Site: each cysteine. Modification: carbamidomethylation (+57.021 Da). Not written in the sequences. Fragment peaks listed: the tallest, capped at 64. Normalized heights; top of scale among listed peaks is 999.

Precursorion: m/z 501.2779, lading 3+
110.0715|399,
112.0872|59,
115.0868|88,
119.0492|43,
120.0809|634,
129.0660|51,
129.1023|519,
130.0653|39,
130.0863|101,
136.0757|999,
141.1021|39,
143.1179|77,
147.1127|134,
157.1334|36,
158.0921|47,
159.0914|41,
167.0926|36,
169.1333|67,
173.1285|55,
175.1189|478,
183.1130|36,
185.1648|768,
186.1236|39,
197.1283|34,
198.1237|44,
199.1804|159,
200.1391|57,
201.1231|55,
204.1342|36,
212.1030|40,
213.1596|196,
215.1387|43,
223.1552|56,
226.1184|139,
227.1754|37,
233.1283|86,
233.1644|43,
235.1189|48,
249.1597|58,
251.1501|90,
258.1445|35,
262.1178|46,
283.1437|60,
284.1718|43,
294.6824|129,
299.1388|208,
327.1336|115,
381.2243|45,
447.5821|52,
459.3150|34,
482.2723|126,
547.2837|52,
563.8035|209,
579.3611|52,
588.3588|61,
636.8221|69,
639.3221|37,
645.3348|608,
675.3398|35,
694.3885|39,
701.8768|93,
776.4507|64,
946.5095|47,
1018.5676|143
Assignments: 175.1189 is y1 +R, 459.3150 is y3 +KR, 588.3588 is y4 +E, 294.6824 is y4++, 482.2723 is y7++ +FLD, 563.8035 is y8++ +Y, 645.3348 is y9++ +Y, 701.8768 is y10++ +I, 213.1596 is b2 +VI, 158.0921 is y1-NH3, 946.5095 is y7-NH3, 636.8221 is y9-NH3++, 185.1648 is a2, 258.1445 is internal-EK, 299.1388 is internal-YY-CO, 327.1336 is internal-YY, 112.0872 is Imm-R-NH3, 120.0809 is Imm-F, 136.0757 is Imm-Y
Assignment: VIYYFLDEKRR
Match confidence: 99%
PTMs: none | Chemical formula: C71H108N18O18 | Monoisotopic mass: 1500.8089 Da | Error: +2.0 ppm | Matched intensity: 58% | Bond coverage: 7 of 10 | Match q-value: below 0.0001 | Source protein: Toxin HigB-2 (VSAL_I1646, B6EME7) | Measured neutral mass: 1500.812 Da

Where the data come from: The biological material was derived from Aliivibrio salmonicida LFI1238. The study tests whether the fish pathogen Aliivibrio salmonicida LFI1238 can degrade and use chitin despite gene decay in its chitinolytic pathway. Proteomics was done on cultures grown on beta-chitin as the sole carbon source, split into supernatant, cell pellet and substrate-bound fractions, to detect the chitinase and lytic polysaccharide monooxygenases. The proteins had been digested by trypsin. Instrument: Q Exactive (fragmentation by HCD).